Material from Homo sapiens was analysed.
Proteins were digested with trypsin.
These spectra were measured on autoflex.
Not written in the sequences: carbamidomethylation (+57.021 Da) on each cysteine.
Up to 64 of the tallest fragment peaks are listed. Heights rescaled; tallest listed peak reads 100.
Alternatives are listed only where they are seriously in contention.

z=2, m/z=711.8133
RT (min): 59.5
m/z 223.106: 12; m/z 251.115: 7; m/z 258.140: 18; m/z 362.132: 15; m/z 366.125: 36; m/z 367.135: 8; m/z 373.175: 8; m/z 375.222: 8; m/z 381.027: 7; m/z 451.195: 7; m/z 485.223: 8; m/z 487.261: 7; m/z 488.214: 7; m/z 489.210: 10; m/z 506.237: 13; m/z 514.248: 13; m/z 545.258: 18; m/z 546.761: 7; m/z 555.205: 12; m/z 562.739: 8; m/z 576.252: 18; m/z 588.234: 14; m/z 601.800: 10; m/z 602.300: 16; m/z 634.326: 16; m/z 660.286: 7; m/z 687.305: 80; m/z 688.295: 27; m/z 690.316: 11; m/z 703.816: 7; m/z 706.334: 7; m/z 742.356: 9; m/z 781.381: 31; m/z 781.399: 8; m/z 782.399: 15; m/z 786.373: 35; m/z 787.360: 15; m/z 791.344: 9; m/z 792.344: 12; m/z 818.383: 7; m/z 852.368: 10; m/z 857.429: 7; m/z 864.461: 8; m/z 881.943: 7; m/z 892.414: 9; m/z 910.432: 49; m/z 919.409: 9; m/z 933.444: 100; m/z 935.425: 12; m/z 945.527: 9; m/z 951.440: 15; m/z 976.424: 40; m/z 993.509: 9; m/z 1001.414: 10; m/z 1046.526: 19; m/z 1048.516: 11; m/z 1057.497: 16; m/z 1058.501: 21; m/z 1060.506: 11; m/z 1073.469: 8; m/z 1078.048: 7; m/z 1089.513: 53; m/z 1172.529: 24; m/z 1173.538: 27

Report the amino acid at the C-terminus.
Lysine, i.e. K.

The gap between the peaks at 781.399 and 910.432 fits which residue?
The residue matching the gap of 129.033 is glutamate (E), residue mass 129.043.

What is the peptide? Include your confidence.
SYDFEFMQVEK, near certain

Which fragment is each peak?
910.432: y7, 366.125: b3, 1173.538: y9 isotope, 1172.529: y9, 1058.501: y8 isotope, 258.140: y2-18, 1057.497: y8, 634.326: y5, 223.106: a2, 892.414: y7-18, 781.399: y6, 375.222: y3

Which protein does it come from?
Vacuolar protein sorting-associated protein 26A (VPS26A, O75436), residues 106 to 116.

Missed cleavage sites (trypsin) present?
None present.